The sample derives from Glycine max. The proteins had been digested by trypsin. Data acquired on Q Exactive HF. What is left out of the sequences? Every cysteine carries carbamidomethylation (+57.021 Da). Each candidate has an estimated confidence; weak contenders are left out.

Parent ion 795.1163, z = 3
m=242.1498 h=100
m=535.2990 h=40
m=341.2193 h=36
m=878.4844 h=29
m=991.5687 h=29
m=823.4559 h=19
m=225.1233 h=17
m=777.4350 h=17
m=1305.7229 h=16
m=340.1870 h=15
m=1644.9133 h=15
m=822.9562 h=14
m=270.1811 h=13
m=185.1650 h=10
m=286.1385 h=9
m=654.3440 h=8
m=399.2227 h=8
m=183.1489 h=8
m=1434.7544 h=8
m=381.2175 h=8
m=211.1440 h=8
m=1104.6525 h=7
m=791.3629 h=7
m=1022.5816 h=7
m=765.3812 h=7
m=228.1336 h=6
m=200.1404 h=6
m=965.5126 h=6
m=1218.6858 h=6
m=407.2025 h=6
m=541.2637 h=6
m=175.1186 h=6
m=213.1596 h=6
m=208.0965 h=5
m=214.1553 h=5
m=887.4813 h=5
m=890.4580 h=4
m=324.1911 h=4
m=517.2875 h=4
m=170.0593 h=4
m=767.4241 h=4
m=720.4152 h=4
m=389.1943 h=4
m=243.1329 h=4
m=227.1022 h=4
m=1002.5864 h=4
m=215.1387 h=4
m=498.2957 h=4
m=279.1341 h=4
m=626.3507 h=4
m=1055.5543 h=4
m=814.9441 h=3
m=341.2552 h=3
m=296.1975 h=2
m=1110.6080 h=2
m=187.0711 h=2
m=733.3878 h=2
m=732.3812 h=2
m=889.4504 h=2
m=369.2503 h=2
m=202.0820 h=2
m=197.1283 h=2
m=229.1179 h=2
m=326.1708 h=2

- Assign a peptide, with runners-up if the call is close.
  IQVIGVEPLESNILTGGKPGPHK (confidence 99%)

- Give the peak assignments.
  b2+ 242.1498
y5+ 535.2990
b3+ 341.2193
y9+ 878.4844
y10+ 991.5687
y16++ M+1 823.4559
b2-NH3+ 225.1233
y8+ 777.4350
y13+ 1305.7229
internal-EPL 340.1870
y16+ 1644.9133
y16++ 822.9562
internal-VIG 270.1811
internal-VI-CO 185.1650
internal-GVE 286.1385
internal-PLESNI 654.3440
internal-IGVE 399.2227
internal-PL-CO 183.1489
y14+ 1434.7544
y3+ 381.2175
internal-PL 211.1440
y11+ 1104.6525
internal-QV 228.1336
internal-QV-CO 200.1404
y19++ 965.5126
y12+ 1218.6858
internal-PLESN 541.2637
internal-VI 213.1596
a2+ 214.1553
y17++ 887.4813
b3-NH3+ 324.1911
y7+ 720.4152
internal-PGPH 389.1943
internal-LE 243.1329
internal-EP 227.1022
internal-LT 215.1387
b22-NH3++ 1110.6080
internal-VIGV 369.2503
internal-SN 202.0820
internal-LT-H2O 197.1283
internal-VE 229.1179
internal-VEP 326.1708

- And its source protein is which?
  Cysteine synthase (LOC100815330, A0A0R4J2P9), residues 272 to 294 (shared; other genes: 2).

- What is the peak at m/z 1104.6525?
  The signal at m/z 1104.6525 corresponds to y11+, namely the last 11 residues (ILTGGKPGPHK), charge 1+.

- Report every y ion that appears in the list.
  y3, y5, y7, y8, y9, y10, y11, y12, y13, y14, y16, y17 and y19.

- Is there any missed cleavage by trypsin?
  No, none.